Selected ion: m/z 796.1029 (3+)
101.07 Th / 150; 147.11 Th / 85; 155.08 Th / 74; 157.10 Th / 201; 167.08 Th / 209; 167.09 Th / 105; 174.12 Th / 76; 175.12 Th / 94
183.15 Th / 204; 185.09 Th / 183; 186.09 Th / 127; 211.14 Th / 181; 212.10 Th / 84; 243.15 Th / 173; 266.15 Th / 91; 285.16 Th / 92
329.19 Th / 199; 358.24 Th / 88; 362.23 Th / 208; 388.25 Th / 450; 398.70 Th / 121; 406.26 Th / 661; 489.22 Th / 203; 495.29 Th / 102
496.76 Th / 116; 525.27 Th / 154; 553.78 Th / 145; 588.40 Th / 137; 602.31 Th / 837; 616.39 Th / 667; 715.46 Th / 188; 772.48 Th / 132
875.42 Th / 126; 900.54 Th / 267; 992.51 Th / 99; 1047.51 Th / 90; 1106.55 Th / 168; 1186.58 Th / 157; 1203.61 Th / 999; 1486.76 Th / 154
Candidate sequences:
- (+304.21)-TPIVGQPSVPGGPVH(+57.02)LC(+57.02)PGR (confidence 75%)
Neutral mass: 2385.287 Da
Fragment matches:
101.07 Th / 150 = immonium Q; 147.11 Th / 85 = ?; 155.08 Th / 74 = internal PG; 157.10 Th / 201 = internal VG; 167.08 Th / 209 = ?; 167.09 Th / 105 = ?; 174.12 Th / 76 = ?; 175.12 Th / 94 = y1
183.15 Th / 204 = internal PI-CO; 185.09 Th / 183 = internal PS; 186.09 Th / 127 = internal GQ; 211.14 Th / 181 = internal PI; 212.10 Th / 84 = internal PGG; 243.15 Th / 173 = ?; 266.15 Th / 91 = ?; 285.16 Th / 92 = internal VGQ
329.19 Th / 199 = y3; 358.24 Th / 88 = ?; 362.23 Th / 208 = ?; 388.25 Th / 450 = ?; 398.70 Th / 121 = y6++; 406.26 Th / 661 = b1; 489.22 Th / 203 = y4; 495.29 Th / 102 = internal PIVGQ
496.76 Th / 116 = y8++; 525.27 Th / 154 = y9++; 553.78 Th / 145 = y10++; 588.40 Th / 137 = a3; 602.31 Th / 837 = y5; 616.39 Th / 667 = b3; 715.46 Th / 188 = b4; 772.48 Th / 132 = b5
875.42 Th / 126 = ?; 900.54 Th / 267 = b6; 992.51 Th / 99 = y8; 1047.51 Th / 90 = ?; 1106.55 Th / 168 = y10; 1186.58 Th / 157 = y11-NH3; 1203.61 Th / 999 = y11; 1486.76 Th / 154 = y14

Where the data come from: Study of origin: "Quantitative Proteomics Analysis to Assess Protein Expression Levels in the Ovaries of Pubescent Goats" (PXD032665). The specimen is from Capra hircus. Sample details: strain: Anhui white goat; material: ovary; itraq mix: prepubertal and pubertal ovaries. The protease here was trypsin. Note that the instrument was Q Exactive HF.